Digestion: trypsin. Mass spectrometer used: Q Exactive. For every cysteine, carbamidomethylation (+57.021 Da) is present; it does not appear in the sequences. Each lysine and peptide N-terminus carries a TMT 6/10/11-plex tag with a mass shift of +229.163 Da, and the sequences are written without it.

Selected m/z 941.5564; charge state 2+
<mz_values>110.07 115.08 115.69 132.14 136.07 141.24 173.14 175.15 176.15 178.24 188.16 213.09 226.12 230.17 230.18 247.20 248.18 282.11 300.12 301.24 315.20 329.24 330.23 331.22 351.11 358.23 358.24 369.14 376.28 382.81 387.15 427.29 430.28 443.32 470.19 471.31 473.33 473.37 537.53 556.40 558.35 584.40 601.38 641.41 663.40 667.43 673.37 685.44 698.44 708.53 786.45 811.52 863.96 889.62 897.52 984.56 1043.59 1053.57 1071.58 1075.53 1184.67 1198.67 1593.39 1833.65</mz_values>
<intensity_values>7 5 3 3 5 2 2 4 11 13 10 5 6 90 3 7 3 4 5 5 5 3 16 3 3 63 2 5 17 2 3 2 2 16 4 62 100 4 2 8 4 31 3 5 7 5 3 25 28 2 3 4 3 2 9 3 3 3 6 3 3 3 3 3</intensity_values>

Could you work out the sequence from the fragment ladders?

The precursor at m/z 941.5564 with charge 2+ has a neutral mass of 1881.098 Da.

y series | from C-terminus | start H2O + H+ (19.018):
y1 376.28: +357.26 = K(+229.16)
y2 473.33: +97.05 = P
y3 601.38: +128.05 = Q
y4 698.44: +97.06 = P
y5 811.52: +113.08 = L/I
From the final y ion to the full peptide (MH+): 1070.59 = unidentified residues

The b-ion series, read from the N-terminus, with a start of 1.007 (one proton):
b1 358.23: +357.22 = Q with the terminal +229.16
b2 471.31: +113.08 = L/I
b3 584.40: +113.09 = L/I
b4 685.44: +101.04 = T
b6 897.52: +212.08 = a gap consistent with D + P
b7 984.56: +87.04 = S
b8 1071.58: +87.02 = S
b9 1184.67: +113.09 = L/I

Reading, N- to C-terminus: QLLT<212.08>SSLPQPK (unresolved stretches are given as masses). Each L may be isoleucine.

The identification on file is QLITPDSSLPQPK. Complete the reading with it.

- PD: calculated 212.080, observed 212.08
Calculated mass 1881.098 Da; observed 1881.098 Da.

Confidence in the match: firm
Peak annotations: y_1 +K at 376.28 | y_2 +P at 473.33 | y_3 +Q at 601.38 | y_4 +P at 698.44 | y_5 +L at 811.52 | b_1 +Q at 358.23 | b_2 +L at 471.31 | b_3 +I at 584.40 | b_4 +T at 685.44 | b_6 +PD at 897.52 | b_7 +S at 984.56 | b_8 +S at 1071.58 | b_9 +L at 1184.67 | b_4-H2O at 667.43 | b_8-H2O at 1053.57 | a_1 at 330.23 | a_2 at 443.32 | a_3 at 556.40 | a_8 at 1043.59 | int. PD at 213.09 | int. PQ at 226.12 | int. PDS-H2O at 282.11 | int. PDS at 300.12 | int. PDSS at 387.15 | tag ion at 230.17